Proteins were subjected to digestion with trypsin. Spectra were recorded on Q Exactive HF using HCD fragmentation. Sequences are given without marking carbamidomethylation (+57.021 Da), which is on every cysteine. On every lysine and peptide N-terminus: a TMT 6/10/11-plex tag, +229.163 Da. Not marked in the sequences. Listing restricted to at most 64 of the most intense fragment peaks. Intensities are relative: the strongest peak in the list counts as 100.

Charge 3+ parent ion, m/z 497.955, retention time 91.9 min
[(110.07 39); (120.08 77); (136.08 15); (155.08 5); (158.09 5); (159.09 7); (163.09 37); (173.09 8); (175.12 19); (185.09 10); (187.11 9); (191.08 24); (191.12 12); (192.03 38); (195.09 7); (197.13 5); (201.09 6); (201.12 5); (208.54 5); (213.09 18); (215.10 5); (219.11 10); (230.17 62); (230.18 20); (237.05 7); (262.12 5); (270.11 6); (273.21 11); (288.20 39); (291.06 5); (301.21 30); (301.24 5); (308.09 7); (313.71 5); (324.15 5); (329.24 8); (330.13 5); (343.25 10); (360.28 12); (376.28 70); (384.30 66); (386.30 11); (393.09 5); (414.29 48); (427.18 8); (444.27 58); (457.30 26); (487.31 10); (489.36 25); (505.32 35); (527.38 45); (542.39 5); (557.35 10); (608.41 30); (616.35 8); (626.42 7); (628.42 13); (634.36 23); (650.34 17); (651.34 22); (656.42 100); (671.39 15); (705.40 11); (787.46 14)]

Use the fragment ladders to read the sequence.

The precursor is at m/z 497.955, its charge is 3+, and its neutral mass is 1490.843 Da.

In the y series, reading runs from the C-terminus and begins at water plus a proton (19.018):
y1 376.28: +357.26 = K(+229.16)
y2 505.32: +129.04 = E
y3 634.36: +129.04 = E
y4 705.40: +71.04 = A
Difference between MH+ and the last y ion: 786.45 = a gap of unknown composition

We read the b series from the N-terminus, starting from a proton (1.007):
b1 301.21: +300.20 = A with the terminal +229.16
b2 414.29: +113.08 = L/I
b3 527.38: +113.09 = L/I
b4 656.42: +129.04 = E
b5 787.46: +131.04 = M

Assigned peptide ALLEMAEEK, theoretical mass 1490.842 Da. These steps cannot tell L from I.

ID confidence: secure
Peak assignments:
mz,ion
376.28,y1
505.32,y2
634.36,y3
705.40,y4
301.21,b1
414.29,b2
527.38,b3
656.42,b4
787.46,b5
487.31,y2-H2O
616.35,y3-H2O
273.21,a1
386.30,a2
628.42,a4
330.13,internal AEE
230.17,cleaved tag